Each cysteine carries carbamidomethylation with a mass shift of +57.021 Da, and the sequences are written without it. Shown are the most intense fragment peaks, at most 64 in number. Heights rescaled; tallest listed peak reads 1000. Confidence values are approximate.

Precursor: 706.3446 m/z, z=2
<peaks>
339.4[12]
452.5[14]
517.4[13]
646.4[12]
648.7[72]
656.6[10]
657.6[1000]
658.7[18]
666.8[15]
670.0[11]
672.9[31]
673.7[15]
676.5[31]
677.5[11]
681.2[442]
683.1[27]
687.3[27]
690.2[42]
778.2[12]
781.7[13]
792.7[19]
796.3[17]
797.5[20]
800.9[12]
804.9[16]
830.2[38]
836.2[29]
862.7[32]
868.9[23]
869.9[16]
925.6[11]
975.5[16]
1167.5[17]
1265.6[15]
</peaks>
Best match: RLS(+79.97)LSEEQLEK (prob. 98%)
Precursor error: -0.7 ppm | Share of listed intensity explained: 49% | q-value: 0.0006 | Residues the ladder does not order: R1-K11
Annotated peaks: 339.4 (b3-H3PO4), 657.6 (parent-H3PO4++), 797.5 (b7-H3PO4)

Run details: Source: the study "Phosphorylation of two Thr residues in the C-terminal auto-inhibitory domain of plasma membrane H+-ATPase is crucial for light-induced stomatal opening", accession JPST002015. The sample material stems from Arabidopsis thaliana. Sample conditions: material: guard cell protoplasts; extract: phosphopeptides (HAMMOC enrichment). The sample was digested using trypsin. The mass spectrometer used for acquisition was LTQ Orbitrap. Expect fragment mass errors of up to 0.5 m/z.